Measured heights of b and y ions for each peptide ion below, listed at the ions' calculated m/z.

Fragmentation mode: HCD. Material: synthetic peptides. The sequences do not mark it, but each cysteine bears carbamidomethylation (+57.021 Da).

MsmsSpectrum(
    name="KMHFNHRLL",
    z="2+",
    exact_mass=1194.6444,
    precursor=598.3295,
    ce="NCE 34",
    peak_mz=[132.102, 260.143, 397.202, 398.190, 400.232, 401.287, 468.762, 476.240, 532.782, 534.282, 538.346, 544.270, 652.389, 658.313, 795.372, 799.457, 936.516, 1067.557],
    I=[6, 6, 10, 1, 4, 6, 100, 9, 6, 25, 12, 4, 29, 2, 2, 51, 27, 12],
    ion=["y1", "b2", "b3", "b6^2", "y6^2", "y3", "y7^2", "b7^2", "b8^2", "y8^2", "y4", "b4", "y5", "b5", "b6", "y6", "y7", "y8"]
)

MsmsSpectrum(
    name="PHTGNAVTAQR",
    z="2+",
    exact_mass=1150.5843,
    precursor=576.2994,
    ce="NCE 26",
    peak_mz=[235.119, 336.167, 475.262, 527.773, 677.337, 816.432, 917.480],
    I=[100, 6, 7, 59, 4, 24, 99],
    ion=["b2", "b3", "y4", "y10^2", "b7", "y8", "y9"]
)

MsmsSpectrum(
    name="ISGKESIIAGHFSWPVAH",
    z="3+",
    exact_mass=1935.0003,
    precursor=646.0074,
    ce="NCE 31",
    peak_mz=[156.077, 201.123, 227.114, 326.182, 386.240, 423.235, 490.741, 515.282, 519.251, 547.304, 554.770, 602.314, 609.314, 611.312, 620.838, 664.354, 667.854, 696.346, 711.370, 715.398, 757.394, 775.891, 805.920, 828.483, 839.939, 843.415, 855.454, 868.449, 890.973, 899.520, 911.965, 956.541, 980.474, 1037.495, 1093.600, 1108.532, 1221.616, 1327.700, 1513.780],
    I=[100, 17, 52, 2, 5, 41, 11, 13, 7, 19, 7, 13, 11, 6, 6, 11, 2, 23, 12, 12, 15, 20, 3, 5, 2, 26, 8, 12, 7, 4, 14, 11, 4, 9, 2, 10, 4, 1, 1],
    ion=["y1", "b2", "y2", "y3", "b4", "y4", "y8^2", "b5", "y9^2", "b11^2", "y10^2", "b6", "y5", "y11^2", "b12^2", "b13^2", "y12^2", "y6", "y13^2", "b7", "b14^2", "y14^2", "b15^2", "b8", "y15^2", "y7", "b16^2", "y16^2", "b17^2", "b9", "y17^2", "b10", "y8", "y9", "b11", "y10", "y11", "b13", "b14"]
)

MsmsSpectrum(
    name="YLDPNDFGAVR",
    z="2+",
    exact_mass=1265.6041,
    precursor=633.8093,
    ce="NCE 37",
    peak_mz=[175.119, 274.187, 277.155, 345.224, 392.182, 402.246, 438.222, 495.736, 549.314, 664.341, 778.384, 875.437, 990.464, 1103.548],
    I=[12, 3, 12, 3, 6, 16, 11, 1, 42, 15, 19, 100, 21, 3],
    ion=["y1", "y2", "b2", "y3", "b3", "y4", "y8^2", "y9^2", "y5", "y6", "y7", "y8", "y9", "y10"]
)

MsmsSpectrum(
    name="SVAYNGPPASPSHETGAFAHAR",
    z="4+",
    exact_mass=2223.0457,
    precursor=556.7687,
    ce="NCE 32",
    peak_mz=[175.119, 187.108, 258.145, 383.215, 415.717, 454.252, 480.232, 480.238, 512.583, 544.934, 548.768, 601.320, 640.810, 660.306, 684.326, 719.845, 729.379, 768.371, 786.378, 816.898, 830.427, 845.408, 902.430, 959.469, 1280.613],
    I=[11, 51, 35, 5, 3, 6, 4, 4, 14, 69, 15, 6, 27, 4, 30, 18, 14, 100, 4, 39, 20, 16, 5, 13, 6],
    ion=["y1", "b2", "b3", "y3", "y8^2", "y4", "y14^3", "y9^2", "y15^3", "y16^3", "y10^2", "y5", "y12^2", "b20^3", "y13^2", "y14^2", "y7", "y15^2", "b8", "y16^2", "y8", "y17^2", "y18^2", "y9", "y12"]
)

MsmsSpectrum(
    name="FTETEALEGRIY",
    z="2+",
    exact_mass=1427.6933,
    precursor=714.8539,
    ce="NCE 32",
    peak_mz=[182.081, 249.123, 295.165, 375.711, 378.166, 411.229, 451.266, 479.214, 508.288, 567.775, 608.256, 637.330, 679.293, 750.414, 792.377, 821.452, 950.494, 1051.542, 1134.543, 1180.584, 1247.627, 1281.632],
    I=[10, 33, 9, 1, 8, 1, 4, 7, 66, 2, 3, 70, 3, 69, 1, 100, 55, 70, 9, 52, 2, 12],
    ion=["y1", "b2", "y2", "y6^2", "b3", "y7^2", "y3", "b4", "y4", "b10^2", "b5", "y5", "b6", "y6", "b7", "y7", "y8", "y9", "b10", "y10", "b11", "y11"]
)